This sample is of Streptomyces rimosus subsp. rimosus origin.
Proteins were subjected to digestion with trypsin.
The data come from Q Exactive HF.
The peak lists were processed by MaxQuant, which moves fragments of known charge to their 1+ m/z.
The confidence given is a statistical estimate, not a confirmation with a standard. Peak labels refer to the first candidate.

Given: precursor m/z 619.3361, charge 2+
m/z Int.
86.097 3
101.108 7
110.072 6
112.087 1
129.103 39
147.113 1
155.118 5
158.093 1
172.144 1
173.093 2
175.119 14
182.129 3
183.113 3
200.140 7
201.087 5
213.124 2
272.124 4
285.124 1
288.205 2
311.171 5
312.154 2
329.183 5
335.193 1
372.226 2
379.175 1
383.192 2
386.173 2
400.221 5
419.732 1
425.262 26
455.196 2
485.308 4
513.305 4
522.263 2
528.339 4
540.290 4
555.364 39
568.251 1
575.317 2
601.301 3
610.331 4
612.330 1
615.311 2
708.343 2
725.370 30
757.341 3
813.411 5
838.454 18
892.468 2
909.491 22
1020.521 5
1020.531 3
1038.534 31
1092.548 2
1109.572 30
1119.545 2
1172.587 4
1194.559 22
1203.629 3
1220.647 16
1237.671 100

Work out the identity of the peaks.
immonium L/I (86.097); a1 (101.108); immonium H (110.072); immonium R-17 (112.087); y1-17 (158.093); a2 (172.144); internal-AE-28 (173.093); y1 (175.119); b2-18 (182.129); b2-17 (183.113); b2 (200.140); internal-AE (201.087); internal-AEA (272.124); y2 (288.205); b3-18 (311.171); b3-17 (312.154); b3 (329.183); a4 (372.226); b4-17 (383.192); b4 (400.221); y7^2+ (419.732); y3 (425.262); a5 (485.308); b5 (513.305); y4 (540.290); precursor-18^2+ (610.331); y6-17 (708.343); y6 (725.370); b8 (813.411); y7 (838.454); y8-17 (892.468); y8 (909.491); y9-18 (1020.521); y9 (1038.534); y10-17 (1092.548); y10 (1109.572); precursor (1237.671)

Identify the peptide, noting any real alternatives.
KAEAINADHIR
Certainty: confident
Other contenders: none close